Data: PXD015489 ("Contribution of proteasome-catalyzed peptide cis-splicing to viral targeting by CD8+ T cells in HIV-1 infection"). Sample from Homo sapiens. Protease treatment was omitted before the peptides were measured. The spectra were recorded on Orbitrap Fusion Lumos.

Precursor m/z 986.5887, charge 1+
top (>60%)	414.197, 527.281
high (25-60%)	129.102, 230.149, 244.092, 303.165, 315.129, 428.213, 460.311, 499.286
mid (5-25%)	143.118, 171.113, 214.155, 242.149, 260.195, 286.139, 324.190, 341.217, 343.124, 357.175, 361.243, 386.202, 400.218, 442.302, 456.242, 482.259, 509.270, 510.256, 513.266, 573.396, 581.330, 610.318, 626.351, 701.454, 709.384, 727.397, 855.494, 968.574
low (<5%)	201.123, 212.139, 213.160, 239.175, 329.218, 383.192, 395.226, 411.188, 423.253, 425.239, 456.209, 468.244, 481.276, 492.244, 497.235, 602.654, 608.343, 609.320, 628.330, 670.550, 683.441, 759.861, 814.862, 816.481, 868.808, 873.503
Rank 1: VADQIVTKL - 0.99
Elemental formula: C44H79N11O14
Calculated monoisotopic mass: 985.5808 Da
Precursor error: +0.6 ppm
Explained intensity: 78%
Source protein: DNA topoisomerase 2-alpha (TOP2A, P11388)
Residues: 329-337
Organism: Homo sapiens
Measured neutral mass: 985.581 Da
Order not fixed by the main ion series: V1-A2
Peak assignments: 260.195 y_2 | 361.243 y_3 | 460.311 y_4 | 573.396 y_5 | 701.454 y_6 | 816.481 y_7 | 171.113 b_2 | 286.139 b_3 | 414.197 b_4 | 527.281 b_5 | 626.351 b_6 | 727.397 b_7 | 855.494 b_8 | 442.302 y_4-18 | 683.441 y_6-18 | 509.270 b_5-18 | 510.256 b_5-17 | 608.343 b_6-18 | 609.320 b_6-17 | 709.384 b_7-18 | 143.118 a_2 | 386.202 a_4 | 499.286 a_5 | 968.574 precursor-18 | 201.123 internal VT | 212.139 internal TK-18 | 213.160 internal IV | 214.155 internal QI-28 | 230.149 internal TK | 242.149 internal QI | 244.092 internal DQ | 315.129 internal ADQ | 329.218 internal VTK | 341.217 internal QIV | 357.175 internal DQI | 428.213 internal ADQI | 456.242 internal DQIV